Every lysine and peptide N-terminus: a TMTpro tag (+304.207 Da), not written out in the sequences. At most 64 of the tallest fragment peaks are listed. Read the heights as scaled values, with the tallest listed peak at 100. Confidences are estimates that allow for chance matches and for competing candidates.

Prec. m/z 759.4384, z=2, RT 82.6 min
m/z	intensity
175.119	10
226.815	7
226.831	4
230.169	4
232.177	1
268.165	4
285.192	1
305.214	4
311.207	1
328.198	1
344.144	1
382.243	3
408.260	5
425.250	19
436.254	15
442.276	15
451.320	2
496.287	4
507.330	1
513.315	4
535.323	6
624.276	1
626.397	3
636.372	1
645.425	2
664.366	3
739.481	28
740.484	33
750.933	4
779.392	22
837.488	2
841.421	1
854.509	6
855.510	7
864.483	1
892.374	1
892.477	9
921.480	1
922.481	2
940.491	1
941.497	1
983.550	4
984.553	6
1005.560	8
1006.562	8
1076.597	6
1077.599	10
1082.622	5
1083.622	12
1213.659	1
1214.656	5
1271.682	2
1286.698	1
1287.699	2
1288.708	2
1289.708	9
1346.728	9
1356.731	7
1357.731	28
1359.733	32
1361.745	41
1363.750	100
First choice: MVEDILAPGLR (99%)
PTMs: only the fixed ones
Formula: C61[13C]7H117N15[15N]2O19S
Monoisotopic mass: 1516.8608 Da
Mass error: +1.0 ppm
Matched intensity: 36%
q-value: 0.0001
Neutral mass: 1516.862 Da
Peak assignments: 175.119: y1; 268.165: internal-PGL; 305.214: tag ion; 328.198: y3-17; 344.144: internal-VED; 408.260: a1; 425.250: y4-17; 436.254: b1; 442.276: y4; 496.287: y5-17; 507.330: a2; 513.315: y5; 535.323: b2; 626.397: y6; 636.372: a3; 664.366: b3; 739.481: y7; 779.392: b4; 837.488: y8-17; 854.509: y8; 864.483: a5; 892.477: b5; 983.550: y9; 1005.560: b6; 1006.562: b6 M+1; 1076.597: b7; 1082.622: y10

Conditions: Digest: trypsin. Acquired on Orbitrap Fusion Lumos.